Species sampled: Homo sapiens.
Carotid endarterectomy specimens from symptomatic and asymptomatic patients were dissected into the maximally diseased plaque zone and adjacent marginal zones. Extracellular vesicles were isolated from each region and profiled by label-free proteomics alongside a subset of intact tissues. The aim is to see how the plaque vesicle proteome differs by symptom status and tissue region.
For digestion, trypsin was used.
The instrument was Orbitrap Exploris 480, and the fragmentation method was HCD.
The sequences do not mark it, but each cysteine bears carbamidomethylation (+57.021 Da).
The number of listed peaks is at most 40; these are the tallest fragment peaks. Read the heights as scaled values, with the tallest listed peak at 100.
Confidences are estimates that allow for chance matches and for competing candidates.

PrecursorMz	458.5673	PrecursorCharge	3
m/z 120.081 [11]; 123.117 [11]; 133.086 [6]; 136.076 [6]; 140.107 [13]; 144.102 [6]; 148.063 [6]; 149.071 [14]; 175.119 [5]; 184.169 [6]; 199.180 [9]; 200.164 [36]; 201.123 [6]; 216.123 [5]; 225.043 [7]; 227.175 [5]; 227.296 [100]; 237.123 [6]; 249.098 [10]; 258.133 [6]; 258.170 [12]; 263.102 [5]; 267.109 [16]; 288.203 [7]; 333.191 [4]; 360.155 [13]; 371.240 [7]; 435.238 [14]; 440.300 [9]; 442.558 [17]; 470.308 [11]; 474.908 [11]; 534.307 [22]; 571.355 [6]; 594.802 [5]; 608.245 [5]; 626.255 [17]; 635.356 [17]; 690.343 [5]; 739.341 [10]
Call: EHPFDITVM(+15.99)IR [very high, 99%]
Monoisotopic mass: 1372.6809 Da | Matched intensity: 35% | Cleavages seen: 7 of 10 | Protein: Protein GPR108 (GPR108, Q9NPR9) | Residues: 235-245 | Protein's organism: Homo sapiens | Measured neutral mass: 1372.680 Da
Fragment matches: y1+ (175.119); y2+ (288.203); y3+ (435.238); y4+ (534.307); y5+ (635.356); b2+ (267.109); b5+ (626.255); b6+ (739.341); y3-CH4SO+ (371.240); y4-CH4SO+ (470.308); y5-CH4SO+ (571.355); b2-H2O+ (249.098); b5-H2O+ (608.245); int(PFD) (360.155); F immonium (120.081)